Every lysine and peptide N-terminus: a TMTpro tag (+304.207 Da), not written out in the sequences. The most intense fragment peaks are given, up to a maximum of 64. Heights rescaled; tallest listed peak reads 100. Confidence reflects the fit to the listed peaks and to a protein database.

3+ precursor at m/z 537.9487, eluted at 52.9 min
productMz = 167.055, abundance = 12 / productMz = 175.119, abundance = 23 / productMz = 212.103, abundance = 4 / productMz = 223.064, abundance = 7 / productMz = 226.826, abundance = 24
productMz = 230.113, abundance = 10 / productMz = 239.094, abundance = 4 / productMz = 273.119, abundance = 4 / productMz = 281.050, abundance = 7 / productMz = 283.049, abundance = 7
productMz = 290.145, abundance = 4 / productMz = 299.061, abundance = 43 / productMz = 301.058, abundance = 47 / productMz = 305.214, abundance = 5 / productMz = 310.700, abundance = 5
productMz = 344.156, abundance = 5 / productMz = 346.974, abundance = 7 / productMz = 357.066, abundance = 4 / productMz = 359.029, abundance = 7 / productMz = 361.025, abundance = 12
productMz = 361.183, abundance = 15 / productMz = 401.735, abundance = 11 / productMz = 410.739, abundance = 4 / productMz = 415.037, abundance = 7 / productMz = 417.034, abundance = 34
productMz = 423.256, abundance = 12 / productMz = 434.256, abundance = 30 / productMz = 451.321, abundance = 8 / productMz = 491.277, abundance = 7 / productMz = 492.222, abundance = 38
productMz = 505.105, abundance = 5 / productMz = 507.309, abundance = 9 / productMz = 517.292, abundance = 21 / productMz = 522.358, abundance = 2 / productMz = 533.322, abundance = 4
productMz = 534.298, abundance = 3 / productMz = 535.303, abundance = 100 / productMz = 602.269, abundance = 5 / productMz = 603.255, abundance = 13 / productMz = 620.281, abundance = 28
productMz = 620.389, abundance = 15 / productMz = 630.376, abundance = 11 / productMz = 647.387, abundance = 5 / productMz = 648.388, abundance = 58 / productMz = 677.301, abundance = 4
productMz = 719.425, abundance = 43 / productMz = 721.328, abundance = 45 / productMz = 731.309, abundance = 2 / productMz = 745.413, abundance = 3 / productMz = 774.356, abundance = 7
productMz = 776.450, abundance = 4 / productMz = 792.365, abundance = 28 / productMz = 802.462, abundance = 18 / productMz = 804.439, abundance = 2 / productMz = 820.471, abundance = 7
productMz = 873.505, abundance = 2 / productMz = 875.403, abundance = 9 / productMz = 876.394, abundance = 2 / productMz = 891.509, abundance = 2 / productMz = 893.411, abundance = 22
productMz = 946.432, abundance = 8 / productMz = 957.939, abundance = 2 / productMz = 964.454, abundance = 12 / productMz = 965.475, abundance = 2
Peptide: ETIATATQMADR (confidence 99%)
Modifications: only the fixed ones
Mass error: -1.0 ppm
Share of listed intensity explained: 67%
Backbone bonds with an ion: 11 of 11
Source protein: Cell division protein DivIVA homologue (Bd0464, Q6MQK2)
Location: 69-80
Observed mass: 1610.824 Da
Order not shown by the fragments: none
Ions assigned: 535.303 b2 | 648.388 b3 | 721.328 y6 | 719.425 b4 | 492.222 y4 | 434.256 b1 | 792.365 y7 | 620.281 y5 | 175.119 y1 | 893.411 y8 | 517.292 b2-H2O | 802.462 b5-H2O | 620.389 a3 | 361.183 y3 | 603.255 y5-NH3 | 964.454 y9 | 630.376 b3-H2O | 230.113 internal-TQ | 507.309 a2 | 875.403 y8-H2O | 946.432 y9-H2O | 774.356 y7-H2O | 820.471 b5 | 344.156 y3-NH3 | 305.214 cleaved tag | 602.269 y5-H2O | 273.119 y2-NH3 | 290.145 y2 | 212.103 internal-TQ-H2O | 876.394 y8-NH3 | 873.505 b6-H2O | 891.509 b6

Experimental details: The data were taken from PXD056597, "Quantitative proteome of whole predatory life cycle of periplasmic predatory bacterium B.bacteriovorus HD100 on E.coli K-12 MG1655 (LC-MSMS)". Source species: Bdellovibrio bacteriovorus HD100. Sample conditions: strain: HD100 and K-12 MG1655; material: cell pellet; genotype: wild type; medium: Ca/HEPES buffer. Digested with trypsin. Mass spectrometer used: Orbitrap Fusion Lumos.